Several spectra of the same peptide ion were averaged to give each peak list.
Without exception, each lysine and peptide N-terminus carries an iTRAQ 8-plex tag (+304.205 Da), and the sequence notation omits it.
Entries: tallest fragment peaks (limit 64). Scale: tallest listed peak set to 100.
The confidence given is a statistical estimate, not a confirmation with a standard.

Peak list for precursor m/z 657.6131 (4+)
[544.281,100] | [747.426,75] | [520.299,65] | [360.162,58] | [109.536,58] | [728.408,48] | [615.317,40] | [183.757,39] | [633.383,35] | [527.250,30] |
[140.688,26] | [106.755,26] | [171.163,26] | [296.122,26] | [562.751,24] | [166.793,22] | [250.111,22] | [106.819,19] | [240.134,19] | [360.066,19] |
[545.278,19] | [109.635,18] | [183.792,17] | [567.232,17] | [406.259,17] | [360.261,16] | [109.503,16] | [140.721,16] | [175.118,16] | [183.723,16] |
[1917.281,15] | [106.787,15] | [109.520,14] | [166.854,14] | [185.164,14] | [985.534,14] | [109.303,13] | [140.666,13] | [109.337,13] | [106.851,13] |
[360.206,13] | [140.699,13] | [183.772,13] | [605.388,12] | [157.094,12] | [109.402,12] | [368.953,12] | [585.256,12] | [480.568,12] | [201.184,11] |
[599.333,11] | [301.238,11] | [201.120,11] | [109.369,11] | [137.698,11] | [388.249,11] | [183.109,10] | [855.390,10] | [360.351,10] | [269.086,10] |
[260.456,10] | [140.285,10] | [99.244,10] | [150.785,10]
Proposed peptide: TNLNPSEVGDIVVGTVLAPGSQR, probability 0.90
Modifications: only the fixed ones; Formula: C106[13C]7H191N32[15N]O38; Calculated monoisotopic mass: 2626.4233 Da; Share of listed intensity explained: 36%; From protein: 3-ketoacyl-CoA thiolase 2, peroxisomal (PED1, Q56WD9); Protein's organism: Arabidopsis thaliana; Order taken from the database: P5-V13, G14-V16, P19-Q22
Fragment annotation: y5 (544.281), b4 (747.426), b2 (520.299), y7 (728.408), y6 (615.317), b3 (633.383), y5-17 (527.250), y5 13C (545.278), b1 (406.259), y1 (175.118), y10 (985.534), a3 (605.388), internal PSEVGD (585.256)

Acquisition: Sample source (organism): Arabidopsis thaliana. MS2 fragmentation method: HCD.